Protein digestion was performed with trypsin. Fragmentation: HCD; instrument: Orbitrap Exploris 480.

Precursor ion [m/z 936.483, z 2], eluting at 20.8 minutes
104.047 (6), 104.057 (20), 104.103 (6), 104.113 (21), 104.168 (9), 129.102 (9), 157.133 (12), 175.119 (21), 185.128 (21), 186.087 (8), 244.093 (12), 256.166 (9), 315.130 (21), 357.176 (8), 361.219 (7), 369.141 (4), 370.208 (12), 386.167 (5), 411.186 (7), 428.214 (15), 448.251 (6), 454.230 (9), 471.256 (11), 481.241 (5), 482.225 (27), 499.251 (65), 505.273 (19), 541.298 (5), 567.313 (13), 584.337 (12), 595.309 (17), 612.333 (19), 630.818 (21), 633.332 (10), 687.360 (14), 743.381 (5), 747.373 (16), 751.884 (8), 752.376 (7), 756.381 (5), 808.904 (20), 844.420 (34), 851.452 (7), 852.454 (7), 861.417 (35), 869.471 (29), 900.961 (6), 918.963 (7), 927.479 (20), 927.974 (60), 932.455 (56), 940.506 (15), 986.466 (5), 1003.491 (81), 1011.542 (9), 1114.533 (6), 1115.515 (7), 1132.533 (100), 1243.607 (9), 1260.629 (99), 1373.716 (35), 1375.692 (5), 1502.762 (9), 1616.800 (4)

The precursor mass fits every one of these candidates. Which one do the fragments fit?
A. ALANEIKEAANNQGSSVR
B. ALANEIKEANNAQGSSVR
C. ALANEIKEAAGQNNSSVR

Best fit: A

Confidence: 0.99
Assigned peaks: 157.133 = a2, 175.119 = y1, 185.128 = b2, 186.087 = int AN, 244.093 = int NE, 256.166 = b3, 315.130 = int ANE, 357.176 = int NEI, 361.219 = y3, 370.208 = b4, 386.167 = int EAAN, 428.214 = int LANE, 448.251 = y4, 471.256 = a5, 481.241 = b5-H2O, 482.225 = b5-NH3, 499.251 = b5, 505.273 = y5, 584.337 = a6, 595.309 = b6-NH3, 612.333 = b6, 630.818 = y12^2, 633.332 = y6, 687.360 = y13^2, 747.373 = y7, 751.884 = y14^2, 756.381 = b15^2, 808.904 = y15^2, 844.420 = y16^2, 852.454 = b8-NH3, 861.417 = y8, 869.471 = b8, 900.961 = y17^2, 927.479 = p-H2O^2, 927.974 = p-NH3^2, 932.455 = y9, 940.506 = b9, 986.466 = y10-NH3, 1003.491 = y10, 1011.542 = b10, 1114.533 = y11-H2O, 1115.515 = y11-NH3, 1132.533 = y11, 1243.607 = y12-NH3, 1260.629 = y12, 1373.716 = y13, 1502.762 = y14, 1616.800 = y15